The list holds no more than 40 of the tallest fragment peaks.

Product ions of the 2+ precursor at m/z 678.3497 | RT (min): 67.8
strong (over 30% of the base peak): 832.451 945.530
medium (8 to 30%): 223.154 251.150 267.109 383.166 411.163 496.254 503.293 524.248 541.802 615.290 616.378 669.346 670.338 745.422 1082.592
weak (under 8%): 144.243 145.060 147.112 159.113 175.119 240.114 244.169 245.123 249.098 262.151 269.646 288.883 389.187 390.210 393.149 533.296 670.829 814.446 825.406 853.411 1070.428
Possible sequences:
1. SGEHLSELIQSR, almost certain, 99%
Modified residues: none
Chemical formula: C56H94N18O21
Monoisotopic mass: 1354.6841 Da
Precursor error: +0.6 ppm
Intensity explained: 90%
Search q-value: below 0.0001
Protein match: Type I restriction enzyme endonuclease subunit (hsdR, Q6MH63)
Location: 400-411
Organism: Bdellovibrio bacteriovorus
Neutral mass: 1354.685 Da
Residues the ladder does not order: S1-G2
Assigned peaks:
175.12 → y1+
262.15 → y2+
390.21 → y3+
503.29 → y4+
616.38 → y5+
745.42 → y6+
832.45 → y7+
945.53 → y8+
1082.59 → y9+
541.80 → y9++
145.06 → b2+
411.16 → b4+
524.25 → b5+
853.41 → b8+
245.12 → y2-NH3+
814.45 → y7-H2O+
533.30 → y9-NH3++
393.15 → b4-H2O+
383.17 → a4+
496.25 → a5+
825.41 → a8+
669.35 → p-H2O++
223.15 → internal HL-CO
249.10 → internal EH-H2O
251.15 → internal HL
267.11 → internal EH

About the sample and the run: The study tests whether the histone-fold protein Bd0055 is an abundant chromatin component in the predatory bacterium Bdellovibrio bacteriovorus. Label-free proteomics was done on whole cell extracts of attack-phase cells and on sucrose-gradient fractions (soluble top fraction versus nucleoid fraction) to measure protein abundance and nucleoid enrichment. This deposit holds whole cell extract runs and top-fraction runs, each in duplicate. Sample details: organism: Bdellovibrio bacteriovorus; material: cells; extract: whole cell extract; method: Q Exactive, HCD, 120 min gradient. Proteolysis: trypsin. How were the ions fragmented? By HCD.